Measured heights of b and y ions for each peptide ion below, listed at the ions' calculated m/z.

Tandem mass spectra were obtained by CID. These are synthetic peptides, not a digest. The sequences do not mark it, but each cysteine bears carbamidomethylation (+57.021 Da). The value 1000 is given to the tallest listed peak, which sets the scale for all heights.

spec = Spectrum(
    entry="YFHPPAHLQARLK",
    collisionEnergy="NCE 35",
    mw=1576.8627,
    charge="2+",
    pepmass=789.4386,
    peaks=[(311.139, 20, "b2"), (416.298, 10, "y3"), (448.198, 340, "b3"), (468.791, 10, "y8²⁺"), (482.245, 10, "b8²⁺"), (487.335, 20, "y4"), (517.317, 50, "y9²⁺"), (545.251, 30, "b4"), (565.843, 600, "y10²⁺"), (615.394, 40, "y5"), (634.373, 350, "y11²⁺"), (642.303, 40, "b5"), (659.844, 40, "b11²⁺"), (707.907, 40, "y12²⁺"), (713.341, 30, "b6"), (716.386, 70, "b12²⁺"), (728.478, 50, "y6"), (850.399, 30, "b7"), (865.537, 30, "y7"), (936.574, 30, "y8"), (963.484, 20, "b8"), (1033.626, 170, "y9"), (1091.542, 10, "b9"), (1130.679, 1000, "y10")]
)

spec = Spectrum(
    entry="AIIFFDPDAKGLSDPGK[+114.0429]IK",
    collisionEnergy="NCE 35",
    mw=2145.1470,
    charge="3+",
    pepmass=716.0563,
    peaks=[(298.213, 130, "b3"), (328.708, 120, "y5²⁺"), (386.222, 10, "y6²⁺"), (429.738, 30, "y7²⁺"), (445.281, 90, "b4"), (486.280, 10, "y8²⁺"), (502.335, 20, "y3"), (514.790, 30, "y9²⁺"), (559.356, 20, "y4"), (578.838, 30, "y10²⁺"), (588.308, 30, "b11²⁺"), (592.349, 80, "b5"), (614.356, 80, "y11²⁺"), (644.850, 110, "b12²⁺"), (656.409, 470, "y5"), (671.870, 20, "y12²⁺"), (688.366, 50, "b13²⁺"), (707.376, 70, "b6"), (720.396, 190, "y13²⁺"), (745.880, 50, "b14²⁺"), (771.436, 80, "y6"), (777.910, 260, "y14²⁺"), (851.444, 1000, "y15²⁺"), (858.468, 150, "y7"), (919.456, 10, "b8"), (924.978, 810, "y16²⁺"), (943.986, 20, "b17²⁺"), (971.552, 10, "y8"), (981.520, 490, "y17²⁺"), (990.493, 10, "b9"), (1000.528, 20, "b18²⁺"), (1028.573, 60, "y9"), (1118.588, 10, "b10"), (1175.609, 50, "b11"), (1288.694, 10, "b12"), (1490.753, 20, "b14")]
)

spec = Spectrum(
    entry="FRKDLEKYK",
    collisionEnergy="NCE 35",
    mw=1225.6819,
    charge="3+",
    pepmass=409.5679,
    peaks=[(147.113, 94, "y1"), (216.640, 31, "b3²⁺"), (274.153, 1000, "b4²⁺"), (304.177, 94, "b2"), (310.176, 188, "y2"), (330.695, 312, "b5²⁺"), (340.703, 594, "y5²⁺"), (395.216, 188, "b6²⁺"), (398.216, 656, "y6²⁺"), (432.272, 188, "b3"), (438.271, 188, "y3"), (459.264, 562, "b7²⁺"), (462.263, 31, "y7²⁺"), (540.314, 656, "y8²⁺"), (547.299, 625, "b4"), (567.314, 250, "y4"), (660.383, 62, "b5"), (680.398, 125, "y5"), (789.425, 188, "b6")]
)

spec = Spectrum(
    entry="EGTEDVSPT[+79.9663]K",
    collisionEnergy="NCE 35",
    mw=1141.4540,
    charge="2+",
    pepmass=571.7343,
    peaks=[(328.127, 60, "y2"), (417.162, 10, "b4"), (425.180, 380, "y3"), (428.178, 20, "y7²⁺"), (478.702, 80, "y8²⁺"), (507.213, 30, "y9²⁺"), (512.212, 1000, "y4"), (532.189, 50, "b5"), (611.280, 160, "y5"), (631.257, 60, "b6"), (718.289, 20, "b7"), (726.307, 160, "y6"), (855.350, 40, "y7"), (956.397, 20, "y8")]
)

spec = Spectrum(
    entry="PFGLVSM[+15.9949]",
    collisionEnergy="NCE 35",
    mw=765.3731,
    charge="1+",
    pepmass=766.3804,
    peaks=[(245.128, 1000, "b2"), (253.085, 40, "y2"), (302.150, 140, "b3"), (352.154, 50, "y3"), (415.234, 340, "b4"), (465.238, 20, "y4"), (514.302, 550, "b5"), (522.259, 590, "y5"), (601.334, 380, "b6"), (669.328, 40, "y6")]
)

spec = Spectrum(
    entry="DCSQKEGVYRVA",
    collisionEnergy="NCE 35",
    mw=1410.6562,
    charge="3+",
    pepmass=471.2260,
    peaks=[(254.648, 50, "y4²⁺"), (276.065, 220, "b2"), (304.182, 40, "y5²⁺"), (332.692, 30, "y6²⁺"), (345.224, 70, "y3"), (363.097, 30, "b3"), (374.650, 90, "b6²⁺"), (397.214, 20, "y7²⁺"), (403.161, 40, "b7²⁺"), (452.695, 170, "b8²⁺"), (461.261, 100, "y8²⁺"), (491.155, 20, "b4"), (508.288, 630, "y4"), (525.291, 120, "y9²⁺"), (534.227, 10, "b9²⁺"), (568.807, 1000, "y10²⁺"), (607.356, 60, "y5"), (612.277, 40, "b10²⁺"), (619.250, 20, "b5"), (661.812, 50, "b11²⁺"), (664.378, 120, "y6"), (748.293, 30, "b6"), (793.420, 20, "y7"), (805.315, 60, "b7"), (904.383, 20, "b8")]
)

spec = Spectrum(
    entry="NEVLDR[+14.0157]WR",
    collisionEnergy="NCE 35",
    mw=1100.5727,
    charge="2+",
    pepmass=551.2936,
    peaks=[(175.119, 90, "y1"), (244.093, 260, "b2"), (323.675, 30, "y4²⁺"), (343.161, 540, "b3"), (361.198, 180, "y2"), (380.217, 30, "y5²⁺"), (429.751, 920, "y6²⁺"), (456.245, 80, "b4"), (494.272, 60, "y7²⁺"), (531.315, 1000, "y3"), (571.272, 160, "b5"), (646.342, 30, "y4"), (741.389, 140, "b6"), (759.426, 60, "y5"), (858.494, 10, "y6"), (927.468, 170, "b7")]
)

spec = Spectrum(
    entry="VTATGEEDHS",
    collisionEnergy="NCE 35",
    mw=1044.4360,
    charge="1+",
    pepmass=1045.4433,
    peaks=[(358.136, 20, "y3"), (487.178, 30, "y4"), (616.221, 10, "y5"), (673.242, 100, "y6"), (688.315, 20, "b7"), (774.290, 320, "y7"), (803.342, 160, "b8"), (845.327, 260, "y8"), (940.401, 1000, "b9"), (946.375, 50, "y9")]
)

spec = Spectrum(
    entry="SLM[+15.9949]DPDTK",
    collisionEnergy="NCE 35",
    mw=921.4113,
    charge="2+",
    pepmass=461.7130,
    peaks=[(147.113, 10, "y1"), (201.123, 230, "b2"), (248.160, 410, "y2"), (348.159, 50, "b3"), (361.655, 200, "y6²⁺"), (363.187, 20, "y3"), (418.197, 70, "y7²⁺"), (575.267, 290, "y5"), (675.265, 230, "b6"), (722.303, 1000, "y6"), (776.313, 40, "b7")]
)

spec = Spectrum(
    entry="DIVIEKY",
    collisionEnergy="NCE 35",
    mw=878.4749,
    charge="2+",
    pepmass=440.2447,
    peaks=[(182.081, 520, "y1"), (229.118, 460, "b2"), (310.176, 100, "y2"), (326.189, 90, "y5²⁺"), (328.187, 370, "b3"), (349.708, 30, "b6²⁺"), (382.731, 10, "y6²⁺"), (552.303, 710, "y4"), (570.313, 140, "b5"), (651.371, 1000, "y5"), (698.408, 280, "b6")]
)

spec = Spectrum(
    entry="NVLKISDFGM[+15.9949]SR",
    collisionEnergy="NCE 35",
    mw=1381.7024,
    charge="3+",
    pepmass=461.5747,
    peaks=[(175.119, 120, "y1"), (205.097, 50, "y3²⁺"), (214.119, 130, "b2"), (228.152, 40, "b4²⁺"), (233.608, 150, "y4²⁺"), (262.151, 260, "y2"), (284.694, 60, "b5²⁺"), (307.142, 1000, "y5²⁺"), (327.203, 20, "b3"), (328.211, 200, "b6²⁺"), (364.655, 460, "y6²⁺"), (385.724, 540, "b7²⁺"), (408.171, 820, "y7²⁺"), (409.186, 340, "y3"), (455.298, 440, "b4"), (464.713, 10, "y8²⁺"), (466.208, 400, "y4"), (487.769, 130, "b9²⁺"), (528.761, 20, "y9²⁺"), (561.287, 120, "b10²⁺"), (568.382, 520, "b5"), (604.803, 50, "b11²⁺"), (613.276, 780, "y5"), (634.837, 390, "y11²⁺"), (655.414, 250, "b6"), (728.303, 280, "y6"), (770.441, 430, "b7"), (815.335, 230, "y7"), (917.509, 40, "b8"), (928.419, 10, "y8")]
)

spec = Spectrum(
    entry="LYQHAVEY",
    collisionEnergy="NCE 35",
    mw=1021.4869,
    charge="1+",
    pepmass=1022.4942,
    peaks=[(405.213, 20, "b3"), (542.272, 100, "b4"), (613.309, 500, "b5"), (618.288, 140, "y5"), (712.378, 880, "b6"), (746.347, 30, "y6"), (841.420, 1000, "b7"), (909.410, 10, "y7")]
)

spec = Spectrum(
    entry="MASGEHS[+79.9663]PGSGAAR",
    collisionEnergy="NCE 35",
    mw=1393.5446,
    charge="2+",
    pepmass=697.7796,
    peaks=[(246.156, 40, "y2"), (290.117, 10, "b3"), (374.215, 100, "y4"), (460.193, 50, "y9²⁺"), (461.247, 70, "y5"), (476.181, 60, "b5"), (518.268, 40, "y6"), (539.687, 10, "b11²⁺"), (553.225, 60, "y11²⁺"), (596.741, 460, "y12²⁺"), (610.724, 20, "b13²⁺"), (613.240, 180, "b6"), (615.321, 1000, "y7"), (632.259, 110, "y13²⁺"), (780.238, 160, "b7"), (782.319, 110, "y8"), (919.378, 120, "y9"), (934.312, 30, "b9"), (1021.344, 10, "b10"), (1105.442, 20, "y11"), (1149.403, 30, "b12"), (1192.474, 20, "y12"), (1220.440, 50, "b13")]
)

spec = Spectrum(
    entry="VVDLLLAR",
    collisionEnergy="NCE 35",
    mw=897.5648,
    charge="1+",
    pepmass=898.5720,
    peaks=[(314.171, 40, "b3"), (359.240, 10, "y3"), (427.255, 50, "b4"), (472.324, 20, "y4"), (540.339, 50, "b5"), (585.408, 1000, "y5"), (653.423, 40, "b6"), (700.435, 40, "y6"), (724.460, 30, "b7")]
)